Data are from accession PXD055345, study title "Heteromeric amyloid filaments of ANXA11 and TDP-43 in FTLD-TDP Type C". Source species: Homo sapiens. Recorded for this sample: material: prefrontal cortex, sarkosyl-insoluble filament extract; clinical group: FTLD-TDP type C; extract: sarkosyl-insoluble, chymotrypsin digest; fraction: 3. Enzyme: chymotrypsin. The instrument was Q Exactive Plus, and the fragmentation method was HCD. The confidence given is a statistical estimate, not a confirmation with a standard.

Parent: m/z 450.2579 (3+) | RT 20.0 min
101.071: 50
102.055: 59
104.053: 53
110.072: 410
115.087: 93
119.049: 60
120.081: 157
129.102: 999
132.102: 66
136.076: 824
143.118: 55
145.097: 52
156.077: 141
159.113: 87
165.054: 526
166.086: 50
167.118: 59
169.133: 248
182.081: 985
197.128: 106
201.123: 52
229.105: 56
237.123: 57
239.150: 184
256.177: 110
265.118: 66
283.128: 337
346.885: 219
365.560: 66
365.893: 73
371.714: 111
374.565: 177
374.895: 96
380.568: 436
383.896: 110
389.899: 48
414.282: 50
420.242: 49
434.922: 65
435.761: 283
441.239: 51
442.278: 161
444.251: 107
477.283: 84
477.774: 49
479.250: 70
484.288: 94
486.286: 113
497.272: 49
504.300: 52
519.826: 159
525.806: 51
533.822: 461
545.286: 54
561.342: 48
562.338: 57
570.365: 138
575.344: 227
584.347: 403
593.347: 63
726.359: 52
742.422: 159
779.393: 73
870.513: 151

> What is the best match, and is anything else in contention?
VRVSKGDKPVTY
Confidence: 99%
Next best: none

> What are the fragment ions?
120.081 (b2-NH3++) | 136.076 (Imm-Y) | 169.133 (int. PV-CO) | 182.081 (y1+) | 197.128 (int. PV) | 201.123 (int. VT) | 239.150 (b2-NH3+) | 256.177 (b2+) | 265.118 (y2-H2O+) | 283.128 (y2+) | 371.714 (b7++) | 414.282 (a4+) | 435.761 (b8++) | 442.278 (b4+) | 444.251 (parent-H2O+++) | 479.250 (y4+) | 484.288 (b9++) | 533.822 (b10++) | 575.344 (b11-H2O++) | 584.347 (b11++) | 742.422 (b7+) | 779.393 (y7+) | 870.513 (b8+)